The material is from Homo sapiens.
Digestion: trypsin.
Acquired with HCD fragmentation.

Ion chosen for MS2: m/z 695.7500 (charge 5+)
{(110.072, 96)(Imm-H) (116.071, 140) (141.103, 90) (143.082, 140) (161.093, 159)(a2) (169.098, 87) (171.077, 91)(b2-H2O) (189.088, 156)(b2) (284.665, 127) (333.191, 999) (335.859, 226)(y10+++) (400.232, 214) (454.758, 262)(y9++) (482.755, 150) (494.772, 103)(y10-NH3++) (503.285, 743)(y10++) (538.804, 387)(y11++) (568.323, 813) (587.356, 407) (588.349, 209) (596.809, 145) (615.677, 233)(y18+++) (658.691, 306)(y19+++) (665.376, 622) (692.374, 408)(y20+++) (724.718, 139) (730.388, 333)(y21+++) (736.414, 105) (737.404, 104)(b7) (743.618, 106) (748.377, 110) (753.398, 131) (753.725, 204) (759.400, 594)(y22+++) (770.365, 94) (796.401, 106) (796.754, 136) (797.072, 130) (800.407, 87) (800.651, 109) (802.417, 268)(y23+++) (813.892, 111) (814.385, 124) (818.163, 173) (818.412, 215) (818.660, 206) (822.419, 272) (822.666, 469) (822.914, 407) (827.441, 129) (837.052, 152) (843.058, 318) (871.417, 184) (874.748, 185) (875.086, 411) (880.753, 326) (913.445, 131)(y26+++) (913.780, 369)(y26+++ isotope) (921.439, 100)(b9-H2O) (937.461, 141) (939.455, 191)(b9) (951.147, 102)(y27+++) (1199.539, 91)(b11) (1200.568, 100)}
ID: STAQVHLDSMESNTESRPESLVAPPAPAGRSPR - fairly confident, 90%
Monoisotopic mass: 3473.6957 Da; Matched intensity: 36%; Protein: Photoreceptor-specific nuclear receptor (NR2E3, Q9Y5X4); Species: Homo sapiens; Precursor neutral mass: 3473.714 Da; Residues whose order the peaks leave open: S1-T2, A3-H6, D8-S9, S16-V22, P25-R33